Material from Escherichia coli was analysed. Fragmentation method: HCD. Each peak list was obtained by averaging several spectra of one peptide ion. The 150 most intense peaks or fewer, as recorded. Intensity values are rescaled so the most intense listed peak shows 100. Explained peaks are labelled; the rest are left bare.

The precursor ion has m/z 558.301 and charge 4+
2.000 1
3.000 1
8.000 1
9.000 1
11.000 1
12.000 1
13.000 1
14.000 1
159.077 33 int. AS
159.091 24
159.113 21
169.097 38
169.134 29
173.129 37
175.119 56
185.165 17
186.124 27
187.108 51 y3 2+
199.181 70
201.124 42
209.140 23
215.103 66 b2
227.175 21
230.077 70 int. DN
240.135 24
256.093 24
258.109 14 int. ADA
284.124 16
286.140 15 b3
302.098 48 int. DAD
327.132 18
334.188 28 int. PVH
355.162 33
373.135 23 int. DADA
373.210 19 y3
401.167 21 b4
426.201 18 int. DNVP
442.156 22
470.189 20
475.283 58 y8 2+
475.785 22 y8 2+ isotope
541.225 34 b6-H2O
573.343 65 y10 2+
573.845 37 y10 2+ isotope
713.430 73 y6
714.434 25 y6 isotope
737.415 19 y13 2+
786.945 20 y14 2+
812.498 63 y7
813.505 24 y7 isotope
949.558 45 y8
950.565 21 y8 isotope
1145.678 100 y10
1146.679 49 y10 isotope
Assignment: VDADASVVDNVPVHVALRPEK, near certain, 99%
PTMs: none
Molecular formula: C97H160N28O32
Calculated mass: 2229.1753 Da
Share of listed intensity explained: 65%
Protein's organism: Escherichia coli